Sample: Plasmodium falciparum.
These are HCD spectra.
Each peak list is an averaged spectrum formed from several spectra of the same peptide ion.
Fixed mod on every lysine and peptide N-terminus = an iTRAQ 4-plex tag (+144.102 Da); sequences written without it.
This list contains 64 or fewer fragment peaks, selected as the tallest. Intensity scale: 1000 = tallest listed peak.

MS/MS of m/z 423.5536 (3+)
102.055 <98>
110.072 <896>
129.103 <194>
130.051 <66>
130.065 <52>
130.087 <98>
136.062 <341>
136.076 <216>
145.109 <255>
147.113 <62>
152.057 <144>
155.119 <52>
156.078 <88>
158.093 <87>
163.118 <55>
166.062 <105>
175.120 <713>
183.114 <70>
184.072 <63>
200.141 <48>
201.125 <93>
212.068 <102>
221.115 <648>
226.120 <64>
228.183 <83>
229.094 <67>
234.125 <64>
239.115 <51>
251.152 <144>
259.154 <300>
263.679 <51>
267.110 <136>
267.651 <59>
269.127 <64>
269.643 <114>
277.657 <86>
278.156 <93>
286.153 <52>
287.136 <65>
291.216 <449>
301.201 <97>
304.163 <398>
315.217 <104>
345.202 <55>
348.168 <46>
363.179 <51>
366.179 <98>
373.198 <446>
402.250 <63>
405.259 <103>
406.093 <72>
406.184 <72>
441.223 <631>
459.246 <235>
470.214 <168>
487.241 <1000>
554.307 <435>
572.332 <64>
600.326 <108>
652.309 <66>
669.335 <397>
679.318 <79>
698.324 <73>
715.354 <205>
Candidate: NNNIDIHER, probability 99%
Mods: only the fixed ones
Monoisotopic mass: 1267.6391 Da
Backbone bonds with an ion: 8 of 8
Fragment ions: 102.06 = immonium E, 110.07 = immonium H, 145.11 = cleaved tag, 158.09 = y1-NH3, 175.12 = y1, 221.12 = y3(2+), 229.09 = internal NN, 239.12 = internal HE-CO, 251.15 = internal IH, 259.15 = b1, 267.11 = internal HE, 277.66 = y4(2+), 286.15 = y2-H2O, 287.14 = y2-NH3, 304.16 = y2, 345.20 = a2, 366.18 = internal DIH, 373.20 = b2, 441.22 = y3, 459.25 = a3, 470.21 = b3-NH3, 487.24 = b3, 554.31 = y4, 572.33 = a4, 600.33 = b4, 652.31 = y5-NH3, 669.34 = y5, 698.32 = b5-NH3, 715.35 = b5